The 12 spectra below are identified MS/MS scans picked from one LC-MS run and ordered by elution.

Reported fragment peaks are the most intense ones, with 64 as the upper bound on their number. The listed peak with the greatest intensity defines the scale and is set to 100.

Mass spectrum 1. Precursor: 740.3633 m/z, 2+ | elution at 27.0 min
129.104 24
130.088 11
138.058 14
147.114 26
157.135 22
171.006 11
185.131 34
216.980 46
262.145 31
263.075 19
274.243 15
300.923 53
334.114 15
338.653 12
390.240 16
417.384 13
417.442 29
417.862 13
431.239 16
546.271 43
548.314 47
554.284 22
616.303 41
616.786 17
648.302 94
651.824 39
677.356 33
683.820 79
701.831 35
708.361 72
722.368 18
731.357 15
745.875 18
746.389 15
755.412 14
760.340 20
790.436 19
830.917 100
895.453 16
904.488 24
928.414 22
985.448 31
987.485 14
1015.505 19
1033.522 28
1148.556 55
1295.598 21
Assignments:
y1 147.114
y2 262.145
y3 390.240
y5 548.314
y6 677.356
y7 790.436
y8 904.488
y9 1033.522
y10 1148.556
y11 1295.598
y11^2+ 648.302
y12^2+ 683.820
b2 185.131
y1-H2O 129.104
y1-NH3 130.088
y11-CH4SO^2+ 616.303
y12-CH4SO^2+ 651.824
a2 157.135
parent-CH4SO^2+ 708.361
parent-H2O^2+ 731.357
int M[Oxidation]D 263.075
Assignment: IAM[Oxidation]DENLEGTKDK - high
Molecular formula: C60H102N16O25S; Bond coverage: 11 of 12

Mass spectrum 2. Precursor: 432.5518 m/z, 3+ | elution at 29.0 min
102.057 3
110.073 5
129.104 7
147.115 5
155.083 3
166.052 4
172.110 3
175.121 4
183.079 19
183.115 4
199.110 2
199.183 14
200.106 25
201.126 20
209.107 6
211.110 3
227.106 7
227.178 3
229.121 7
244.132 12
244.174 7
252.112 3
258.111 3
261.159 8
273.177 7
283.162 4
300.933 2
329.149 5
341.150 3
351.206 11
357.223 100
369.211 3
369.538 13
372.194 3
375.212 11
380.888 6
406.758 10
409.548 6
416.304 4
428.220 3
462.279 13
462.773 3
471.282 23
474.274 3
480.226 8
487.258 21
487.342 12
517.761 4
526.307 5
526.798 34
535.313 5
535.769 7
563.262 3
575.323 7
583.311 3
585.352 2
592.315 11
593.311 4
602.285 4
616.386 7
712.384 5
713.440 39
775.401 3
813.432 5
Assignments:
y1 147.115
y2 261.159
y4 487.258
y4^2+ 244.132
y5 602.285
b4 480.226
b5 593.311
y1-H2O 129.104
y3-H2O 372.194
b2-NH3 211.110
imm. E 102.057
imm. H 110.073
Assignment: LNHDLTDPENK - fairly high
Molecular formula: C54H86N16O21; Bond coverage: 6 of 10
Looks chimeric with: ILEQTHTVAER/3 at m/z 432.91, with y1 175.121, b2 227.178, y4 474.274, y5 575.323, y6 712.384, y7 813.432

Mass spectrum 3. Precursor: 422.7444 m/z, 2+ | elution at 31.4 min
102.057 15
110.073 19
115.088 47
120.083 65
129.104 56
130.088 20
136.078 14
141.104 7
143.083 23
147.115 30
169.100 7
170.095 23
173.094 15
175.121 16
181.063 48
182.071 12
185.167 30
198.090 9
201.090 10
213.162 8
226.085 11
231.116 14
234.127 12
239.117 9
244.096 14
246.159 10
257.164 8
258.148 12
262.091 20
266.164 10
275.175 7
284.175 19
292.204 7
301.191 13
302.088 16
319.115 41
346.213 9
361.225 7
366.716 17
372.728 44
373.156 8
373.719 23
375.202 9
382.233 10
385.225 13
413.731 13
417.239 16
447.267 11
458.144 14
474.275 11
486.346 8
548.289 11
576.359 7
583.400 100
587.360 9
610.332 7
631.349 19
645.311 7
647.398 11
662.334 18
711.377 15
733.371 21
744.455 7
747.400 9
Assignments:
y1 175.121
y4 486.346
y5 583.400
y5^2+ 292.204
b2 262.091
y2-NH3 257.164
b2-CH4SO 198.090
Assignment: NM[Oxidation]PIVVR - fairly high
Molecular formula: C36H65N11O10S; Bond coverage: 3 of 6

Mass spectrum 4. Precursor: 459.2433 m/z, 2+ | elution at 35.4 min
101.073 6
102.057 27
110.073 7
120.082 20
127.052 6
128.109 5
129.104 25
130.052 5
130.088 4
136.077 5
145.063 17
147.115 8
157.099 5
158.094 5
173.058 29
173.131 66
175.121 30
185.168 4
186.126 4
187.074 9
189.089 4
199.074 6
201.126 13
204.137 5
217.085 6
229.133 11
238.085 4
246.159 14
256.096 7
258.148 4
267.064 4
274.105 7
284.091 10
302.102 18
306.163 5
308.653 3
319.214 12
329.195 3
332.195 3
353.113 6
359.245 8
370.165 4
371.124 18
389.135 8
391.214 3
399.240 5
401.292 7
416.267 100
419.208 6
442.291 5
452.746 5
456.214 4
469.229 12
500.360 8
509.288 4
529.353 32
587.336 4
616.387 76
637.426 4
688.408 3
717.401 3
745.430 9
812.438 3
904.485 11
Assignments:
y1 175.121
y2 246.159
y3 359.245
y4 416.267
y5 529.353
y6 616.387
y7 745.430
b2 173.058
b3 302.102
b4 389.135
y1-NH3 158.094
y2-NH3 229.133
y4-NH3 399.240
b3-H2O 284.091
b4-H2O 371.124
a2 145.063
a3 274.105
int GE 187.074
int ES-CO 189.089
int ES-H2O 199.074
int ES 217.085
imm. E 102.057
Assignment: DGESIGLAR - high
Molecular formula: C37H64N12O15; Bond coverage: 7 of 8
Looks chimeric with: TVGVISEDKIQGK/3 at m/z 458.60, with y1 147.115, b2 201.126, y2 204.137, b3 258.148, y3 332.195, y6 688.408, y8 904.485

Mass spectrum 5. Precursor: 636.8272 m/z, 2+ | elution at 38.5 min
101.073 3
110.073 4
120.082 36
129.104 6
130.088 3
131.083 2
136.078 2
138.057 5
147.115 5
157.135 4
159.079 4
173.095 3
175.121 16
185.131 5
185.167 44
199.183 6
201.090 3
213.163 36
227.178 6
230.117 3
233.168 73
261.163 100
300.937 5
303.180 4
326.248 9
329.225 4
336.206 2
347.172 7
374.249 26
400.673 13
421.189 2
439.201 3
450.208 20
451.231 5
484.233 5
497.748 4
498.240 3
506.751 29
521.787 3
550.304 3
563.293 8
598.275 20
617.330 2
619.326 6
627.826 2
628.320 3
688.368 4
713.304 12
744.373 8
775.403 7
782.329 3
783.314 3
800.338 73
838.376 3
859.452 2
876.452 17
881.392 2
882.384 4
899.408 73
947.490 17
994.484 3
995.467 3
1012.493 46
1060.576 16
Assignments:
y1 175.121
y3 347.172
y4 484.233
y5 598.275
y6 713.304
y7 800.338
y7^2+ 400.673
y8 899.408
y8^2+ 450.208
y9 1012.493
y9^2+ 506.751
y10^2+ 563.293
b2 261.163
b3 374.249
y7-H2O 782.329
y7-NH3 783.314
y8-H2O 881.392
y8-NH3 882.384
y9-H2O 994.484
y9-NH3 995.467
y9-H2O^2+ 497.748
y9-NH3^2+ 498.240
a2 233.168
parent-H2O^2+ 627.826
parent-NH3^2+ 628.320
int IV-CO 185.167
int LI-CO 199.183
int IV 213.163
int LI 227.178
int LIV 326.248
imm. H 110.073
imm. F 120.082
Assignment: FLIVSDNHGDR - high
Molecular formula: C55H85N17O18; Bond coverage: 9 of 10

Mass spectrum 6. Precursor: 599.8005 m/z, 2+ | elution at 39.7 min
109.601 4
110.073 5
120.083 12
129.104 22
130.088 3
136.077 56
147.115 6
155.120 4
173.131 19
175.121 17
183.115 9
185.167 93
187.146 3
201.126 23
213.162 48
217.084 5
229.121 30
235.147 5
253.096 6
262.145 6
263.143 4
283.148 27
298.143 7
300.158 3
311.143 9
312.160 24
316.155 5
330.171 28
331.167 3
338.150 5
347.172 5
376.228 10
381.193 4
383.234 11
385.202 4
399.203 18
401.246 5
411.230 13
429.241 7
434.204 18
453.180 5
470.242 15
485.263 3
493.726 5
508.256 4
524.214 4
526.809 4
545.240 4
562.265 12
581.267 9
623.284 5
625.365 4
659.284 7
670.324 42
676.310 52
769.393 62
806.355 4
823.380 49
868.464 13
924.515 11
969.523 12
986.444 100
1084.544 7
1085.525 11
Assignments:
y1 175.121
y3 347.172
y4 434.204
y5 562.265
y6 676.310
y7 823.380
y8 986.444
y8^2+ 493.726
b2 213.162
b3 376.228
y5-NH3 545.240
y6-NH3 659.284
y7-NH3 806.355
a2 185.167
int VY-CO 235.147
int VY 263.143
int YF-CO 283.148
int YF 311.143
imm. F 120.083
imm. Y 136.077
Assignment: LVYFNQSGDR - fairly high
Molecular formula: C53H79N15O17; Bond coverage: 7 of 9

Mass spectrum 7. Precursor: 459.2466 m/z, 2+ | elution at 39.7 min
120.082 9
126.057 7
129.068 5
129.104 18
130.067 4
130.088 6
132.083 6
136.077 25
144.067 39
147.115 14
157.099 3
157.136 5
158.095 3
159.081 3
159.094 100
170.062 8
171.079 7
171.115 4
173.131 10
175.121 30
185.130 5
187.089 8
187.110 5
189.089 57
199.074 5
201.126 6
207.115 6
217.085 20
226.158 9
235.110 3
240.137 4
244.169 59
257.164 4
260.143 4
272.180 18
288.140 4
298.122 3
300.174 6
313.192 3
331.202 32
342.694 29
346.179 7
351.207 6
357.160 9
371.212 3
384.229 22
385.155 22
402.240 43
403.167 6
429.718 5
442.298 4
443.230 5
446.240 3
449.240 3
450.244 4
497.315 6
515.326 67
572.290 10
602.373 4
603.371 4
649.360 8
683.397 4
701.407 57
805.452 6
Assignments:
y1 147.115
y2 244.169
y3 331.202
y4 402.240
y5 515.326
y6 701.407
y6^2+ 351.207
b2 217.085
b3 403.167
y1-H2O 129.104
y1-NH3 130.088
y2-H2O 226.158
y3-H2O 313.192
y4-H2O 384.229
y5-H2O 497.315
y6-H2O 683.397
y6-NH3^2+ 342.694
b2-H2O 199.074
b3-H2O 385.155
a2 189.089
parent-H2O^2+ 450.244
int IA-CO 157.136
int IA 185.130
int TW-CO 260.143
int WI-CO 272.180
int TW 288.140
int WI 300.174
int WIA 371.212
imm. W 159.094
Assignment: DTWIASPK - high
Molecular formula: C42H64N10O13; Bond coverage: 6 of 7

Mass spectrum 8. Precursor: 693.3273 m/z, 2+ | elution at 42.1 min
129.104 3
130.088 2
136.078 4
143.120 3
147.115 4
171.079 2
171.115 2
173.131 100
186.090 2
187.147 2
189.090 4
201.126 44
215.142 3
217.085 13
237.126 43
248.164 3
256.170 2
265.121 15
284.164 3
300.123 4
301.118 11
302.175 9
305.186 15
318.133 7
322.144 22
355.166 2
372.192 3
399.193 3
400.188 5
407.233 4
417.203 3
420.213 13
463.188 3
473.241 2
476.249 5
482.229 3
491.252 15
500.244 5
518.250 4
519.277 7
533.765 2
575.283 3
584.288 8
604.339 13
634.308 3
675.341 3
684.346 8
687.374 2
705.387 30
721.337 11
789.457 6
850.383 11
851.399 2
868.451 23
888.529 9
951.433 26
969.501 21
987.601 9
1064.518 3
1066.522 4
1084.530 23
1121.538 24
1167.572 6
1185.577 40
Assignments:
y4 519.277
y5 634.308
y6 721.337
y7 850.383
y8 951.433
y9 1064.518
y10 1121.538
b2 265.121
b3 322.144
a2 237.126
int TES-H2O 300.123
int TES 318.133
imm. Y 136.078
Assignment: TYGLTESDVMNR - fairly high
Molecular formula: C57H92N16O22S; Bond coverage: 7 of 11

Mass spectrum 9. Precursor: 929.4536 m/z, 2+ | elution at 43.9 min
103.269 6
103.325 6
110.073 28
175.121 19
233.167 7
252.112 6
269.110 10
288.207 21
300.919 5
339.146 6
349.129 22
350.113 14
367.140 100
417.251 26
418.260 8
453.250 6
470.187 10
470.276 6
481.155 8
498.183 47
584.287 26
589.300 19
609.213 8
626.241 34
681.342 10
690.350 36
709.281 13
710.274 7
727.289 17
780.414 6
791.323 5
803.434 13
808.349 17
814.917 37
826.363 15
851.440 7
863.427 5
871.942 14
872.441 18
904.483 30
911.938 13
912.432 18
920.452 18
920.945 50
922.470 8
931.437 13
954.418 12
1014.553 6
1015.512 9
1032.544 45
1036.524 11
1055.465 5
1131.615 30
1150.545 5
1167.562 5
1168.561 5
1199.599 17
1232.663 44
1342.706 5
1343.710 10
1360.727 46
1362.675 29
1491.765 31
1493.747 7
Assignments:
y1 175.121
y2 288.207
y3 417.251
y5 589.300
y6 690.350
y7 803.434
y8 904.483
y9 1032.544
y10 1131.615
y11 1232.663
y12 1360.727
y13 1491.765
y14^2+ 814.917
y15^2+ 871.942
b3 367.140
b4 498.183
b5 626.241
b6 727.289
b7 826.363
b8 954.418
b9 1055.465
b10 1168.561
y9-NH3 1015.512
y12-H2O 1342.706
y15-NH3^2+ 863.427
b3-H2O 349.129
b3-NH3 350.113
b4-NH3 481.155
b5-NH3 609.213
b6-H2O 709.281
b7-H2O 808.349
b10-H2O 1150.545
a3 339.146
a4 470.187
parent-H2O^2+ 920.452
parent-NH3^2+ 920.945
int NH 252.112
int HM 269.110
imm. H 110.073
y15^2+ iso1 872.441
Assignment: DNHMQTVQTITGDELR - high
Molecular formula: C75H124N24O29S; Bond coverage: 14 of 15

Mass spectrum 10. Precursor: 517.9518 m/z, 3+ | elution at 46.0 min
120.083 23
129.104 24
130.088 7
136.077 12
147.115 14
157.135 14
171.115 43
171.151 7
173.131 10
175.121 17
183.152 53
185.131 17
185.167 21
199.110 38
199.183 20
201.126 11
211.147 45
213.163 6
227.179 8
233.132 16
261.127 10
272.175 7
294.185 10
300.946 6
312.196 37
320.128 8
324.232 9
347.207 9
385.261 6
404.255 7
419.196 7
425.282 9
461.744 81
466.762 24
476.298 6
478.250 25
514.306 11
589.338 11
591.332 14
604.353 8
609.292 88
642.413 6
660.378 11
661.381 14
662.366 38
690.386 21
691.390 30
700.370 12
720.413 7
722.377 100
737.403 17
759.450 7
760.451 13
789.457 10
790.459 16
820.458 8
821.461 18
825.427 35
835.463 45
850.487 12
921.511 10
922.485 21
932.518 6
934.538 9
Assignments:
y1 175.121
y2 272.175
y3 385.261
y4 514.306
y6 700.370
b5 604.353
imm. F 120.083
imm. Y 136.077
Assignment: KYQLAFTGEELPR - fairly high
Molecular formula: C71H110N18O21; Bond coverage: 6 of 12
Looks chimeric with: LKDFGVVVTNASGLK/3 at m/z 516.64, with y1 147.115, y4 404.255, y6 589.338, b6 660.378, y7 690.386, b7 759.450, y8 789.457

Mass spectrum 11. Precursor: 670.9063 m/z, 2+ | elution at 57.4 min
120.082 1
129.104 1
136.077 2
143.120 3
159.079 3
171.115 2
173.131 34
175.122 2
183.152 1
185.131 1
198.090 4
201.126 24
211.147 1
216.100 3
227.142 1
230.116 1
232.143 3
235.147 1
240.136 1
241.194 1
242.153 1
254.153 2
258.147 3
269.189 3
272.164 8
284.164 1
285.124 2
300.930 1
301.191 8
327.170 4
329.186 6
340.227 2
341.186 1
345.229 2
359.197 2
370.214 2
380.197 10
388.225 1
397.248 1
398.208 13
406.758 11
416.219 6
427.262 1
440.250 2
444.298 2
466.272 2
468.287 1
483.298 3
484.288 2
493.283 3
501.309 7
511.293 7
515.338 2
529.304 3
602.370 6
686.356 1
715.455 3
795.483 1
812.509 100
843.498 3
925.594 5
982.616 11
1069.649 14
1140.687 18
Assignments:
y1 175.122
y2 232.143
y3 345.229
y4 444.298
y5 515.338
y6 602.370
y7 715.455
y8 812.509
y8^2+ 406.758
y9 925.594
y10 982.616
y11 1069.649
y12 1140.687
b2 201.126
b3 272.164
b4 359.197
b5 416.219
b6 529.304
y8-NH3 795.483
y10-NH3^2+ 483.298
b3-H2O 254.153
b4-H2O 341.186
b5-H2O 398.208
b6-H2O 511.293
a2 173.131
a5 388.225
a6 501.309
int GL-CO 143.120
int AS 159.079
int GL 171.115
int LP-CO 183.152
int IA 185.131
int ASG-H2O 198.090
int LP 211.147
int ASG 216.100
int SGL-H2O 240.136
int SGL 258.147
int IASG 329.186
int PLSAV 468.287
Assignment: SIASGLPLSAVIGR - high
Molecular formula: C59H105N17O18; Bond coverage: 12 of 13

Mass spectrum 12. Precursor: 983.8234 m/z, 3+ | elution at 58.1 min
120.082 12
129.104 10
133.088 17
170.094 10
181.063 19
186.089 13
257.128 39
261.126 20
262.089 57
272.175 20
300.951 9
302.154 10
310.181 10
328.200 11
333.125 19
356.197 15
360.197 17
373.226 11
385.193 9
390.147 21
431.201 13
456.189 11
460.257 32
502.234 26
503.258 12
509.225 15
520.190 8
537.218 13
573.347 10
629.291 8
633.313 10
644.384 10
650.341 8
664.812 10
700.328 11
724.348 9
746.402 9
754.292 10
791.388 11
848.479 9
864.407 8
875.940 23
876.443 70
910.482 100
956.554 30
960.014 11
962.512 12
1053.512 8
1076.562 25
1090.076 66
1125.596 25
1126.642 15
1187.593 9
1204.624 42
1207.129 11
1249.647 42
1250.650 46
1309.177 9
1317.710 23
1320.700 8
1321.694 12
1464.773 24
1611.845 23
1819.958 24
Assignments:
y8 956.554
y16 1819.958
y16^2+ 910.482
y17^2+ 960.014
y19^2+ 1090.076
y20^2+ 1125.596
y21^2+ 1207.129
y23^2+ 1309.177
b2 262.089
b3 333.125
b4 390.147
b5 537.218
y1-H2O 129.104
b5-NH3 520.190
b7-NH3 754.292
a5 509.225
int PYV 360.197
imm. F 120.082
Assignment: NM[Oxidation]AGFYAPYVPGWDTHGLPIEQQLTK - fairly high
Molecular formula: C136H197N33O39S; Bond coverage: 9 of 25

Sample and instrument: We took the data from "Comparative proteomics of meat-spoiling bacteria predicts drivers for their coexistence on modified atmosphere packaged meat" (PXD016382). Sample details: material: bacterial cells; medium: meat simulation medium; time: exponential growth phase. The peptides come from proteins digested with trypsin. Fragmentation was carried out by HCD, with Q Exactive HF-X as the instrument.